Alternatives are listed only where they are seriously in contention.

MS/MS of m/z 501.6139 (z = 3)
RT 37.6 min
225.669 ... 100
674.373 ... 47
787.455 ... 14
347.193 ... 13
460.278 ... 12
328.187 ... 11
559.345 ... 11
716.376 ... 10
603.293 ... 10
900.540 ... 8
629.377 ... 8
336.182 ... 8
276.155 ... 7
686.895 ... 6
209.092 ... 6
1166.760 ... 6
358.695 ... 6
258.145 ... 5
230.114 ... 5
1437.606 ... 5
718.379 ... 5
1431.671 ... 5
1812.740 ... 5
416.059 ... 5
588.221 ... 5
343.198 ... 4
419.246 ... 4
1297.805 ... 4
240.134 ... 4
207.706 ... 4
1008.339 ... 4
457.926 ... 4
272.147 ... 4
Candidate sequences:
#1 MNKTQLIDVIAEK, almost certain
Modified residues: none; Molecular formula: C65H115N17O21S; Theoretical neutral mass: 1501.8174 Da; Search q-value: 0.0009; Precursor neutral mass: 1501.820 Da; Order not shown by the fragments: M1-N2, K3-Q5, E12-K13
Identified fragments:
y2 276.16
y3 347.19
y4 460.28
y5 559.35
y6 674.37
y7 787.46
y8 900.54
y11++ 629.38
b5 603.29
b6 716.38
b6++ 358.70
y2-H2O 258.15
internal TQ 230.11
internal IDV 328.19
internal TQL 343.20

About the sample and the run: The protein sample was treated with trypsin for digestion. Which instrument and fragmentation? Orbitrap Exploris 480 and HCD.